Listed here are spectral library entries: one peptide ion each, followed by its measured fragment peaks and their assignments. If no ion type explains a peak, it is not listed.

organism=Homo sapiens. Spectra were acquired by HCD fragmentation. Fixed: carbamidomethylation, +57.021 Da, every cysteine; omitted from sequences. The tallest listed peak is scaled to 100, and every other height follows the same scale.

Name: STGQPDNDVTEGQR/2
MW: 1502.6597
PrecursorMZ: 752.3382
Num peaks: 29
101.071 7 immonium Q
102.055 3 immonium E
158.092 1 y1-NH3
161.092 9 a2
171.076 4 b2-H2O
175.119 4 y1
186.087 13 int GQ
189.087 44 b2
228.098 7 b3-H2O
287.135 3 int TGQ
346.172 8 a4
356.156 10 b4-H2O
360.199 8 y3
374.167 23 b4
442.156 2 int PDND
489.242 4 y4
565.758 40 y10 2+
590.290 11 y5
620.780 2 y11-H2O 2+
649.783 5 y12-NH3 2+
689.360 8 y6
743.330 2 precursor-H2O 2+
743.827 3 precursor-NH3 2+
804.382 4 y7
918.425 6 y8
1033.453 6 y9
1113.475 3 y10-NH3
1130.508 100 y10
1315.577 4 y12
Confidence: almost certain, 99%

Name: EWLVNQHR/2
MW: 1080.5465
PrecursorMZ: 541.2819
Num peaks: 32
110.071 6 immonium H
158.093 1 y1-NH3
159.092 6 immonium W
175.119 25 y1
185.165 7 int LV-CO
213.159 2 int LV
243.111 2 int NQ
272.175 2 int WL-CO
277.643 3 y4 2+
288.135 38 a2
295.152 3 y2-NH3
298.119 35 b2-H2O
300.169 1 int WL
312.178 12 y2
316.129 28 b2
327.178 7 y5 2+
383.721 7 y6 2+
411.202 21 b3-H2O
423.211 3 y3-NH3
429.213 9 b3
440.235 17 y3
468.246 2 y7-NH3 2+
476.759 2 y7 2+
479.232 3 int VNQH
532.277 11 precursor-H2O 2+
532.772 2 precursor-NH3 2+
537.254 15 y4-NH3
554.280 96 y4
636.324 12 y5-NH3
653.348 100 y5
749.405 6 y6-NH3
766.432 89 y6
Confidence: almost certain, 99%

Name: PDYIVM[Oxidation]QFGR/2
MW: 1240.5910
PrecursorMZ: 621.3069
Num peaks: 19
120.082 84 immonium F
136.076 35 immonium Y
175.120 39 y1
185.093 13 a2
213.088 88 b2
276.136 37 int QF
376.151 100 b3
379.209 8 y3
461.244 27 a4
489.235 55 b4
507.273 13 y4
588.302 35 b5
654.304 41 y5
689.374 29 y6-CH4SO
753.372 73 y6
802.461 12 y7-CH4SO
866.460 30 y7
1029.530 38 y8
1144.556 24 y9
Confidence: almost certain, 99%